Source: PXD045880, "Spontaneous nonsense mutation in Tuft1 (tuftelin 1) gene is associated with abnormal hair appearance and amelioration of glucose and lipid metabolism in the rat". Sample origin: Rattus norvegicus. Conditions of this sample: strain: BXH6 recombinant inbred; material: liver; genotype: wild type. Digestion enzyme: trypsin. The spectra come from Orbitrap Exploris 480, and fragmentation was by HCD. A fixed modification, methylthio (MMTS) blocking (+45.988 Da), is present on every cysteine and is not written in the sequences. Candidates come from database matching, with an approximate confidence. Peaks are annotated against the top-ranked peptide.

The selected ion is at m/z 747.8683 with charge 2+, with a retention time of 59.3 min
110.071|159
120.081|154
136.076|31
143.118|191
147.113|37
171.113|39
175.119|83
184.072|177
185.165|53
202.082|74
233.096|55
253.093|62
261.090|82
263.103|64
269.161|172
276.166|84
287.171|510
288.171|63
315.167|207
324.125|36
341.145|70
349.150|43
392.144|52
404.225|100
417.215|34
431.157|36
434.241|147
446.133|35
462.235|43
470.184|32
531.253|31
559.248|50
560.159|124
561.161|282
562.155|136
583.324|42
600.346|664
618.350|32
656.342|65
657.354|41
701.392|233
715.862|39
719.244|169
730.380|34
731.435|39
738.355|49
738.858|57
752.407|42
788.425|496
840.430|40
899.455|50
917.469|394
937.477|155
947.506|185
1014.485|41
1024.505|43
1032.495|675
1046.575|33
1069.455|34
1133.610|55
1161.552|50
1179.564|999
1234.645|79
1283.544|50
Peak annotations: 175.12: y1, 276.17: y2, 404.23: y3, 600.35: y5, 701.39: y6, 788.43: y7, 917.47: y8, 1032.50: y9, 1179.56: y10, 202.08: b3, 315.17: b4, 462.24: b5, 583.32: y5-NH3, 899.46: y8-H2O, 1014.49: y9-H2O, 1161.55: y10-H2O, 184.07: b3-H2O, 559.25: b6-H2O, 287.17: a4, 434.24: a5, 738.36: parent-H2O²⁺, 738.86: parent-NH3²⁺, 143.12: internal-GI-CO, 171.11: internal-GI, 263.10: internal-FD, 392.14: internal-FDE, 120.08: imm. F
Shortlist:
#1 GSGIFDESTPVQTR as its M+1 isotope [probable]
PTMs: none | Elemental formula: C63H100N18O24 | Matched intensity: 68% | Precursor neutral mass: 1493.722 Da (M+1 peak)
Further peaks fit a co-eluting peptide: METSVSEIQIETK/2 at m/z 747.87, with 147.11: y1, 261.09: b2, 618.35: y5, 947.51: y8, 1046.58: y9, 1133.61: y10, 1234.65: y11